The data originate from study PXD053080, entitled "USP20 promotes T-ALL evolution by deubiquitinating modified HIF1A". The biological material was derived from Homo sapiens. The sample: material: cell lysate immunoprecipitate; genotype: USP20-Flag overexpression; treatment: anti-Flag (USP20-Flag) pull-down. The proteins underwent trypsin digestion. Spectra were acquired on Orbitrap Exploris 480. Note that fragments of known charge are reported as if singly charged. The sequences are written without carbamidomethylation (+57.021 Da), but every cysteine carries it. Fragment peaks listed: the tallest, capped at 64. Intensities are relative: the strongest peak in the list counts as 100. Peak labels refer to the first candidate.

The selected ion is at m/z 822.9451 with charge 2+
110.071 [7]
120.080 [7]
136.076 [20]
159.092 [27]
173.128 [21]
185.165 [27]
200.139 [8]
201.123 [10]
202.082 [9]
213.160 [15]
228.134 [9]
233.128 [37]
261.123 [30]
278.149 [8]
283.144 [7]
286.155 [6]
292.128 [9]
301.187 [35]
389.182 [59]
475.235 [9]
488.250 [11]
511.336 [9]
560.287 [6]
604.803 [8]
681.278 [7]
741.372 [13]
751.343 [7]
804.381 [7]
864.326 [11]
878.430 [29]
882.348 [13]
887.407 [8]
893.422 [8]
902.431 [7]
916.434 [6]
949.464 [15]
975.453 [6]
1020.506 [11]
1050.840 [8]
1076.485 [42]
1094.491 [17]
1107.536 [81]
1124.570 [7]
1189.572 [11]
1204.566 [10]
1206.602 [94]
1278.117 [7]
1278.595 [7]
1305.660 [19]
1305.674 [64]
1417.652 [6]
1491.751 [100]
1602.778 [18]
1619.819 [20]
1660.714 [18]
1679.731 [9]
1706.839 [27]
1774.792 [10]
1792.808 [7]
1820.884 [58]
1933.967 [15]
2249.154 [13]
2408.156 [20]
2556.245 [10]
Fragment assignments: nothing assigned
Candidate: unassigned
Observed mass: 1643.876 Da